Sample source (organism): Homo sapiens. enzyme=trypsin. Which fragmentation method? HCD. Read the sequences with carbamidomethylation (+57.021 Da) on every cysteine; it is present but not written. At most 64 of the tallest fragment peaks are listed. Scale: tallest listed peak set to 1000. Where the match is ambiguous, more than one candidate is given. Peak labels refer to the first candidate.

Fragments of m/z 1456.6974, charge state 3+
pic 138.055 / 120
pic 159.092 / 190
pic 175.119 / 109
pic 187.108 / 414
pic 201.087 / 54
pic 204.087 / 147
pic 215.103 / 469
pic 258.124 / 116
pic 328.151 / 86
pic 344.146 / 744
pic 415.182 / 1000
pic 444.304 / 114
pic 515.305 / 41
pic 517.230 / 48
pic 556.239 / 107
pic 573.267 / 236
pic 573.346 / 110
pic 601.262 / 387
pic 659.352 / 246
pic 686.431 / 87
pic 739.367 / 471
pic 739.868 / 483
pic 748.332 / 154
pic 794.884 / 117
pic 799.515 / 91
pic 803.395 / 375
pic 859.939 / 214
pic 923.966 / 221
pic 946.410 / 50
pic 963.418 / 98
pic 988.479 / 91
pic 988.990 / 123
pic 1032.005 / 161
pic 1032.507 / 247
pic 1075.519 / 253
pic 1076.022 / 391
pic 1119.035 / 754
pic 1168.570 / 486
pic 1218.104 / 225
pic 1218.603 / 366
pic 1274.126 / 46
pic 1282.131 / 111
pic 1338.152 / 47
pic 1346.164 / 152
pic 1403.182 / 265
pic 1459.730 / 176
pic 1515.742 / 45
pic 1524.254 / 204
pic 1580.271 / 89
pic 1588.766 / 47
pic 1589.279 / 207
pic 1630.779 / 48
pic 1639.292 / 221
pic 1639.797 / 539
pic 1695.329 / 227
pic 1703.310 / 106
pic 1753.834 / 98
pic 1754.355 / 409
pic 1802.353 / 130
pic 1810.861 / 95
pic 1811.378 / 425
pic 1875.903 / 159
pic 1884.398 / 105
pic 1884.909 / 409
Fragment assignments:
y1 175.119
y3 444.304
y4 573.346
y5 686.431
y6 799.515
y8^2+ 515.305
y10^2+ 659.352
y11^2+ 739.367
y12^2+ 803.395
y13^2+ 859.939
y14^2+ 923.966
y15^2+ 988.479
y16^2+ 1032.005
y17^2+ 1075.519
y18^2+ 1119.035
y19^2+ 1168.570
y20^2+ 1218.104
y21^2+ 1282.131
y22^2+ 1346.164
y23^2+ 1403.182
y24^2+ 1459.730
y25^2+ 1524.254
y26^2+ 1588.766
y27^2+ 1639.292
y28^2+ 1703.310
y29^2+ 1753.834
y30^2+ 1810.861
y31^2+ 1884.398
b2 215.103
b3 344.146
b4 415.182
b5 601.262
b6 748.332
b8 963.418
y12-NH3^2+ 794.884
y25-NH3^2+ 1515.742
y27-NH3^2+ 1630.779
y30-NH3^2+ 1802.353
y31-NH3^2+ 1875.903
a2 187.108
a5 573.267
int(EA) 201.087
int(AW) 258.124
imm W 159.092
y11^2+ isotope 739.868
y15^2+ isotope 988.990
y16^2+ isotope 1032.507
y17^2+ isotope 1076.022
y20^2+ isotope 1218.603
y27^2+ isotope 1639.797
y31^2+ isotope 1884.909
Candidate: DVEAWFNTQTEELNQQVVSSSEQLQCCQTEIIELRR
Match confidence: high
Modifications: only the fixed ones
Molecular formula: C183H291N53O67S2
Calculated monoisotopic mass: 4367.0434 Da
Error: +6.2 ppm
Intensity explained: 86%
Bond coverage: 31 of 35
Protein: Keratin, type I cuticular Ha6 (KRT36, O76013)
Measured neutral mass: 4367.070 Da